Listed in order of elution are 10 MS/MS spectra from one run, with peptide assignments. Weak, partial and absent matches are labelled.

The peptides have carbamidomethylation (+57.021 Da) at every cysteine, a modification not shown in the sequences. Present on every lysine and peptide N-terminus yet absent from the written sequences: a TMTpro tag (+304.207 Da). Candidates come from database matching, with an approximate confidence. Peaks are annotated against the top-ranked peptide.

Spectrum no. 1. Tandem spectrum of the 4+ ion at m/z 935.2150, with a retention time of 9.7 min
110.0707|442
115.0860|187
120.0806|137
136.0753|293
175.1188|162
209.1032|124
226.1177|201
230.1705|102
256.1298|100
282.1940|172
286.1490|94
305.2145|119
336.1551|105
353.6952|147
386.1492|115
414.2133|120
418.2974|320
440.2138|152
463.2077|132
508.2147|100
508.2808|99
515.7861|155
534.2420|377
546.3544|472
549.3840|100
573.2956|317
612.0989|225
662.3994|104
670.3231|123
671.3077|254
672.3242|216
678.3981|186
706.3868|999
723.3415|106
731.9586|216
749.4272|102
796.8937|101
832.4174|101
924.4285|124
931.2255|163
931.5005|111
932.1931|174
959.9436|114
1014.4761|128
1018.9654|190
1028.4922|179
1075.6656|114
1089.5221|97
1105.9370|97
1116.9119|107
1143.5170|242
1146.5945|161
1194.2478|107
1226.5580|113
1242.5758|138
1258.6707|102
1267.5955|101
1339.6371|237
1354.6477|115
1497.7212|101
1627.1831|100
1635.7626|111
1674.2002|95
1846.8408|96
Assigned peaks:
- 175.1188: y1 +R
- 463.2077: y3 +CQ
- 534.2420: y4 +A
- 671.3077: y5 +H
- 336.1551: y5 2+
- 1014.4761: y8 +ETL
- 1143.5170: y9 +E
- 1242.5758: y10 +V
- 1339.6371: y11 +P
- 670.3231: y11 2+
- 1497.7212: y13 +GT
- 1846.8408: y16 +PDH
- 723.3415: y19 3+ +LHA
- 418.2974: b1 +L
- 546.3544: b2 +Q
- 706.3868: b3 +C
- 931.5005: b5 +PQ
- 1258.6707: b8 +VDL
- 286.1490: y2-NH3
- 1018.9654: y18-H2O 2+
- 678.3981: a3
- 209.1032: internal HA
- 226.1177: internal PQ
- 256.1298: internal GTP
- 386.1492: internal QCP
- 414.2133: internal YLH
- 440.2138: internal PQVD
- 508.2147: internal PDHGT
- 110.0707: H immonium
- 120.0806: F immonium
- 136.0753: Y immonium
- 305.2145: cleaved tag
Possible sequences:
1) LQCPQVDLFYLHAPDHGTPVEETLHACQR as its M+2 isotope (99%)
Chemical formula: C158[13C]7H252N44[15N]2O49S2
Matched intensity: 60%
Bond coverage: 16 of 28
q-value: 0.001
Precursor neutral mass: 3736.831 Da (M+2 peak)
Order taken from the database: P4-Q5, V6-L8, F9-Y10, L11-A13, P14-H16, G17-T18, E22-L24, C27-Q28

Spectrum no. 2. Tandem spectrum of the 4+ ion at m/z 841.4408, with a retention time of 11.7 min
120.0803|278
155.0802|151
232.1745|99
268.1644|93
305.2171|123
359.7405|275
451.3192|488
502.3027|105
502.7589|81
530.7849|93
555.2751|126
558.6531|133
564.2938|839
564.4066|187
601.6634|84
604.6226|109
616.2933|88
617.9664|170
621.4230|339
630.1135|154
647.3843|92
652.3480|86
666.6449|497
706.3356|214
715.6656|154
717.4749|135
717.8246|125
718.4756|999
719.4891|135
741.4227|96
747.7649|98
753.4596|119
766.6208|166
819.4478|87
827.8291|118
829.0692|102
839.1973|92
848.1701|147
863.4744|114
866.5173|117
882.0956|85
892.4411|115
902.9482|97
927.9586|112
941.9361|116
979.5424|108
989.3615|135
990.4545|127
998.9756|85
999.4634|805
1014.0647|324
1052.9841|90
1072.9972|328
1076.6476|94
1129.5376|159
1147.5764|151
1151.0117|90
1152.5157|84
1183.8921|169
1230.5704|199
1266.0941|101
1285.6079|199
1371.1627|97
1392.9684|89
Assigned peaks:
- 451.3192: y1 +K
- 564.4066: y2 +L
- 621.4230: y3 +G
- 718.4756: y4 +P
- 359.7405: y4 2+
- 564.2938: b3 +GSD
- 604.6226: b14 3+
- 999.4634: b16 2+ +AD
- 666.6449: b16 3+
- 1072.9972: b17 2+ +F
- 715.6656: b17 3+
- 1129.5376: b18 2+ +L
- 1230.5704: b20 2+ +SD
- 1266.0941: b21 2+ +A
- 882.0956: b22 3+ +I
- 1371.1627: b23 2+ +P
- 990.4545: b16-H2O 2+
- 155.0802: internal PG
- 268.1644: internal IPG
- 120.0803: F immonium
Possible sequences:
1) GSDPSTHQRPPSEMADFLSDAIPGLK as its M+1 isotope (90%)
Chemical formula: C134[13C]14H235N35[15N]4O47S
Matched intensity: 54%
Bond coverage: 11 of 25
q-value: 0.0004
Precursor neutral mass: 3361.734 Da (M+1 peak)
Order taken from the database: G1-D3, P4-M14, A15-D16, S19-D20

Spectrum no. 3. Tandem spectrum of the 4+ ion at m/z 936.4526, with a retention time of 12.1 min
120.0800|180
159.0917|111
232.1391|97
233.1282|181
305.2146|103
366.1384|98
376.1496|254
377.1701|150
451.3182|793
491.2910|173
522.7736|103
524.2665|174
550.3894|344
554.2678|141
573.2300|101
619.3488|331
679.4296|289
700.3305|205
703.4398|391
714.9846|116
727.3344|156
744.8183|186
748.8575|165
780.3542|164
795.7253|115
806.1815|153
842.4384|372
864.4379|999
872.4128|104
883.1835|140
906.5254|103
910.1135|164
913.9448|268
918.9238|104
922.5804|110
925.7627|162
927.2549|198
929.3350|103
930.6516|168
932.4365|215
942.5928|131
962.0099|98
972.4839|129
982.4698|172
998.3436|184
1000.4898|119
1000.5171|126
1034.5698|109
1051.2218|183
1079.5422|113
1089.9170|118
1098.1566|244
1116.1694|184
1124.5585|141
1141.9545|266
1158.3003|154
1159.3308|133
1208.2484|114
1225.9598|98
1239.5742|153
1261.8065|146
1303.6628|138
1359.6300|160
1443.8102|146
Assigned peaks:
- 451.3182: y1 +K
- 550.3894: y2 +V
- 679.4296: y3 +E
- 922.5804: y5 +SR
- 872.4128: y12 2+
- 748.8575: y24 4+
- 491.2910: b1 +W
- 619.3488: b2 +Q
- 864.4379: b4 +MN
- 1124.5585: b6 +PY
- 1239.5742: b7 +D
- 1034.5698: y6-NH3
- 376.1496: internal PYD
- 120.0800: F immonium
- 159.0917: W immonium
- 305.2146: cleaved tag
Possible sequences:
1) WQMNPYDRGSAFAIGSDGLCCQ[Deamidated]SREVK as its M+1 isotope (80%)
2) WQMNPYDRGSAFAIGSDGLCCQSREVK as its M+2 isotope (5%)
3) another sequence or form (15%)
A deamidated peptide is hard to tell from a heavier isotope of the unmodified one.
Precursor neutral mass: 3741.781 Da (M+1 peak)

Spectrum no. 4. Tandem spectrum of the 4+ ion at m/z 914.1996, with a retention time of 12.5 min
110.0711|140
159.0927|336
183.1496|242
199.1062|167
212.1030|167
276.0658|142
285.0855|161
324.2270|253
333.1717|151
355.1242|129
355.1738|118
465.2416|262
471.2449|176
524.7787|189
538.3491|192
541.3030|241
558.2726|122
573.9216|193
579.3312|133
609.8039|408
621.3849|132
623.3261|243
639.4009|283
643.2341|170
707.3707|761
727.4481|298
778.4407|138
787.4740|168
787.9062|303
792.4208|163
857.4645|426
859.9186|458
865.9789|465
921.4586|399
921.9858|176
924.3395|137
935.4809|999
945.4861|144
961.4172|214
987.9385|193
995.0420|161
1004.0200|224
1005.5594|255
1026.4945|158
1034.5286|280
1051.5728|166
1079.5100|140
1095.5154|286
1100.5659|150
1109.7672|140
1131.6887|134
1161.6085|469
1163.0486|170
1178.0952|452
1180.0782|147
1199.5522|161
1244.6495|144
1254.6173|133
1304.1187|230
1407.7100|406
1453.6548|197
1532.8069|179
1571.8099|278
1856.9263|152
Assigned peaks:
- 538.3491: y2 +SK
- 639.4009: y3 +T
- 1244.6495: y8
- 1407.7100: y9 +Y
- 865.9789: y12 2+ +PII
- 465.2416: b1 +C
- 707.3707: b3 +LE
- 935.4809: b5 +LD
- 1095.5154: b6 +C
- 1453.6548: b9 +WDG
- 621.3849: y3-H2O
- 857.4645: y12-NH3 2+
- 921.9858: y13-NH3 2+
- 324.2270: internal PII
- 471.2449: internal LELD
- 110.0711: H immonium
- 159.0927: W immonium
Possible sequences:
1) CLELDCWDGPNQEPIIYHGYTFTSK as its M+2 isotope (90%)
Chemical formula: C152[13C]14H245N35[15N]4O49S2
Matched intensity: 37%
Bond coverage: 10 of 24
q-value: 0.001
Precursor neutral mass: 3652.769 Da (M+2 peak)
Order taken from the database: L2-E3, L4-D5, W7-G9, P10-E13, P14-I16, H18-F22, S24-K25

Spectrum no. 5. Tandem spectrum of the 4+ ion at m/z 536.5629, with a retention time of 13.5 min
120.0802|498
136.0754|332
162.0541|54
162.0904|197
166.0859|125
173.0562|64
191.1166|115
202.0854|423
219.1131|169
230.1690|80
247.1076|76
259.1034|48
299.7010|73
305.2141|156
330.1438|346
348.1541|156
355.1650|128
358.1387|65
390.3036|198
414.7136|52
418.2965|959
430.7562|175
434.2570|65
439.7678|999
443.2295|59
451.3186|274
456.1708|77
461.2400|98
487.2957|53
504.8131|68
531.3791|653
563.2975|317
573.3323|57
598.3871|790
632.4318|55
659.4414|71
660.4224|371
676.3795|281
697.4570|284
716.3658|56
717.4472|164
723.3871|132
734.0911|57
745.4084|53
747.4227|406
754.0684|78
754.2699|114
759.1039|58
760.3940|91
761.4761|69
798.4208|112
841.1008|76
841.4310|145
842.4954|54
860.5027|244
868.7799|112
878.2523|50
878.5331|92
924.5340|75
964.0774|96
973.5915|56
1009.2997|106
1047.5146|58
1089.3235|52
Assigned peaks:
- 451.3186: y1 +K
- 598.3871: y2 +F
- 299.7010: y2 2+
- 697.4570: y3 +V
- 434.2570: b1 +E
- 563.2975: b2 +E
- 676.3795: b3 +L
- 747.4227: b4 +A
- 860.5027: b5 +L
- 973.5915: b6 +L
- 842.4954: b5-H2O
- 259.1034: internal GSN
- 120.0802: F immonium
- 305.2141: cleaved tag
Possible sequences:
1) EELALLDGSNVVFK as its M+1 isotope (99%)
Chemical formula: C85[13C]14H162N18[15N]4O29
Matched intensity: 30%
Bond coverage: 9 of 13
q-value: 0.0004
Precursor neutral mass: 2142.222 Da (M+1 peak)
Order taken from the database: D7-V11

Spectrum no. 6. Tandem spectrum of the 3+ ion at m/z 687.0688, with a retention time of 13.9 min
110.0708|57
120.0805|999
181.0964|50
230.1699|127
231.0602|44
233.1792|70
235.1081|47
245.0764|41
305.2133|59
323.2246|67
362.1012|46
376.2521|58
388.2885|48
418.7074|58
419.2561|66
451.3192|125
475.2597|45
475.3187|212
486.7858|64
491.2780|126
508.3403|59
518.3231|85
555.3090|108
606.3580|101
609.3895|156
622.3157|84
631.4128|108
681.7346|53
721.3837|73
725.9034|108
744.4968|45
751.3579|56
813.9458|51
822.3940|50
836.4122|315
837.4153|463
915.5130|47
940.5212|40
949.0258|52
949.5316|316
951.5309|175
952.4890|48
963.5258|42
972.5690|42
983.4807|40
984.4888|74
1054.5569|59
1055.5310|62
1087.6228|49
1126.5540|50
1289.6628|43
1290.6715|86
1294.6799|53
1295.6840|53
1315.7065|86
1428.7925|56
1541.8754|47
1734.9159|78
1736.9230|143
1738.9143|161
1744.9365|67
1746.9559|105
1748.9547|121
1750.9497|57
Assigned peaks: nothing assigned
Possible sequences: no confident match
Precursor neutral mass: 2058.185 Da

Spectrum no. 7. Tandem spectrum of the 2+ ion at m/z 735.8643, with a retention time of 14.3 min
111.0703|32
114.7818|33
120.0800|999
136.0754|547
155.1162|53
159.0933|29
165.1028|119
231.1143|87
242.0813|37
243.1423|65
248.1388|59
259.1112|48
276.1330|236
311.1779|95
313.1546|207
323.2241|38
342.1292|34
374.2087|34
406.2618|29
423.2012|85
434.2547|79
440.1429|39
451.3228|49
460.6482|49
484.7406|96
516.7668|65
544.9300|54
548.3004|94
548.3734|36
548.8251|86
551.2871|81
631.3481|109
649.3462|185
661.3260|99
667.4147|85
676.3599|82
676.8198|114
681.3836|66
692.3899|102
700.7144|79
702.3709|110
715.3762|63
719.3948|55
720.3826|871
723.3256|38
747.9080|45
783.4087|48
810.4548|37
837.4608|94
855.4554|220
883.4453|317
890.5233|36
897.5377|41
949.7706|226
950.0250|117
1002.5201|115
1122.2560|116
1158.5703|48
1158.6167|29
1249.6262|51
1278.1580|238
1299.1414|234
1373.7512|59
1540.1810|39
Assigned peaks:
- 313.1546: y2 +FF
- 434.2547: b1 +E
- 548.3004: b2 +N
- 649.3462: b3 +T
- 720.3826: b4 +A
- 883.4453: b5 +Y
- 1158.5703: b7 +FQ
- 423.2012: y3-H2O
- 702.3709: b4-H2O
- 406.2618: a1
- 692.3899: a4
- 855.4554: a5
- 248.1388: internal FQ-CO
- 276.1330: internal FQ
- 120.0800: F immonium
- 136.0754: Y immonium
Possible sequences:
1) ENTAYFQFF (98%)
Chemical formula: C65[13C]7H96N12[15N]2O19
Precursor mass error: -0.8 ppm
Matched intensity: 54%
Bond coverage: 6 of 8
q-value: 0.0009
Precursor neutral mass: 1469.714 Da
Order taken from the database: F6-Q7

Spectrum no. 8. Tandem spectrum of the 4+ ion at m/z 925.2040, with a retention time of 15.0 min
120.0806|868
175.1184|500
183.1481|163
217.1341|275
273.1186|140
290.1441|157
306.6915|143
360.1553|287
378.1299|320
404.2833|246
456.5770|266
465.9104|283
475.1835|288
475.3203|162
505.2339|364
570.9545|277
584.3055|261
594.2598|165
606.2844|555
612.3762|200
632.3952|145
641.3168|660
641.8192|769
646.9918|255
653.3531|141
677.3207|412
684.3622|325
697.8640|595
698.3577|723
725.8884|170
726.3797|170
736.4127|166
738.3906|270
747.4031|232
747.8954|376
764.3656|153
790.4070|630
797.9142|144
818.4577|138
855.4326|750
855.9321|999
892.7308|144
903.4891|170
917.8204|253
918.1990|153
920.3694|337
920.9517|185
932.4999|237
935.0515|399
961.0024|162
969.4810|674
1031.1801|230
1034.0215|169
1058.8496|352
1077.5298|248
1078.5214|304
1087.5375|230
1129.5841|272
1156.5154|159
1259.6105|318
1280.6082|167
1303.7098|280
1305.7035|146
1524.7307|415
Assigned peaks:
- 175.1184: y1 +R
- 290.1441: y2 +D
- 505.2339: y5 +GSA
- 606.2844: y6 +T
- 677.3207: y7 +A
- 790.4070: y8 +L
- 903.4891: y9 +L
- 1280.6082: y12 +DDF
- 1524.7307: y14 +PF
- 404.2833: b1 +V
- 475.3203: b2 +A
- 612.3762: b3 +H
- 306.6915: b3 2+
- 641.3168: b9 2+
- 697.8640: b10 2+ +L
- 747.4031: b11 2+ +V
- 797.9142: b12 2+ +T
- 855.4326: b13 2+ +D
- 969.4810: b15 2+ +LD
- 273.1186: y2-NH3
- 738.3906: b11-H2O 2+
- 1034.0215: b16-H2O 2+
- 1077.5298: b17-H2O 2+
- 360.1553: internal PFD
- 378.1299: internal FDD
- 475.1835: internal PFDD
- 120.0806: F immonium
- 641.8192: b9 2+ isotope
- 855.9321: b13 2+ isotope
Possible sequences:
1) VAHLGCHSDLVTDLDFSPFDDFLLATGSADR as its M+2 isotope (99%)
Chemical formula: C157[13C]7H248N40[15N]2O53S
Matched intensity: 57%
Bond coverage: 18 of 30
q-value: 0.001
Precursor neutral mass: 3696.787 Da (M+2 peak)
Order taken from the database: L4-D9, L14-D15, F16-S17, P18-F19, D20-F22, G27-A29

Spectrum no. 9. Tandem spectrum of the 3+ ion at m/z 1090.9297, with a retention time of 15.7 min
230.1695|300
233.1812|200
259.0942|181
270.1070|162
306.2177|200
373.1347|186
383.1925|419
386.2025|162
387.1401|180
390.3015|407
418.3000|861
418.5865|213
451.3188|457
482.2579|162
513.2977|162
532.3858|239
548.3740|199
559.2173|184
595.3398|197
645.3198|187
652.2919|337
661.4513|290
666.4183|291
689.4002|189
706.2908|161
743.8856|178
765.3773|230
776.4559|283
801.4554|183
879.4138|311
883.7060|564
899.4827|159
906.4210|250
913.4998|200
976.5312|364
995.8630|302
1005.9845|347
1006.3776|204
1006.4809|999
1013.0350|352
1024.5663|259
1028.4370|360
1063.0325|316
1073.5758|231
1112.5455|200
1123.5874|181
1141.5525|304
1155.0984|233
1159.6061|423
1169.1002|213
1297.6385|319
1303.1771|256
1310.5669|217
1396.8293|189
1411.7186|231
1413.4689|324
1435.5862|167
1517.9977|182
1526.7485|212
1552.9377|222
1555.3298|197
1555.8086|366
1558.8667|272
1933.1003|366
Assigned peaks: nothing assigned
Possible sequences: unassigned
Precursor neutral mass: 3269.767 Da

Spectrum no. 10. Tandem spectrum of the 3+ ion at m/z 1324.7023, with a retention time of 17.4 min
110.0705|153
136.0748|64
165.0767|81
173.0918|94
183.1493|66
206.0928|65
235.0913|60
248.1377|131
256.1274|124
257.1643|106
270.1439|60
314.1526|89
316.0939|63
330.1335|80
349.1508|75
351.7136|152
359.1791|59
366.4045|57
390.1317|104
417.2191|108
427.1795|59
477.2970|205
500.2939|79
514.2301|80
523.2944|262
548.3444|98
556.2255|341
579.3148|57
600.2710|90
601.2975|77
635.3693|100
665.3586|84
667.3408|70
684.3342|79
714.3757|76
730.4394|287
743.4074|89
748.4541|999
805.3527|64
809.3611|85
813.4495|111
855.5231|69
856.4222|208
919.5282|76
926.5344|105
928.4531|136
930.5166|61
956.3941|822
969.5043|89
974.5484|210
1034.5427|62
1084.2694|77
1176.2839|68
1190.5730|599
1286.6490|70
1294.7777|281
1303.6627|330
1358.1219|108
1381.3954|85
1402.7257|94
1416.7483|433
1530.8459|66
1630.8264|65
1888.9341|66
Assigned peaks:
- 417.2191: y3 +QNR
- 1190.5730: y10
- 1402.7257: y12 +VL
- 1630.8264: y14 +DI
- 477.2970: b2 +AT
- 635.3693: b4 +AS
- 748.4541: b5 +L
- 974.5484: b7 +PE
- 1303.6627: b10 +AEE
- 1416.7483: b11 +L
- 514.2301: y4-H2O
- 1888.9341: y16-NH3
- 730.4394: b5-H2O
- 256.1274: internal PGT
- 270.1439: internal PAT
- 427.1795: internal PEAE
- 556.2255: internal PEAEE
- 601.2975: internal PIQFD
- 714.3757: internal PIQFDI
Possible sequences:
1) ATASLPEAEELIAPGTPIQFDIVLPATEFLDQNR as its M+1 isotope (90%)
Chemical formula: C173[13C]7H285N41[15N]2O57
Matched intensity: 46%
Bond coverage: 10 of 33
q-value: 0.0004
Precursor neutral mass: 3971.085 Da (M+1 peak)
Order taken from the database: A1-T2, A3-S4, P6-E7, A8-E10, I12-F20, D21-I22, V23-L24, P25-D31, Q32-R34

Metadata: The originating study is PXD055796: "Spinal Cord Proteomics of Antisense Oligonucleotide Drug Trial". Taxonomy: Homo sapiens. The sample: run type: fraction series; material: spinal cord tissue; extract: high-pH reversed-phase peptide fraction; fraction: 86. Proteins were subjected to digestion with trypsin. These are HCD spectra acquired on Orbitrap Astral.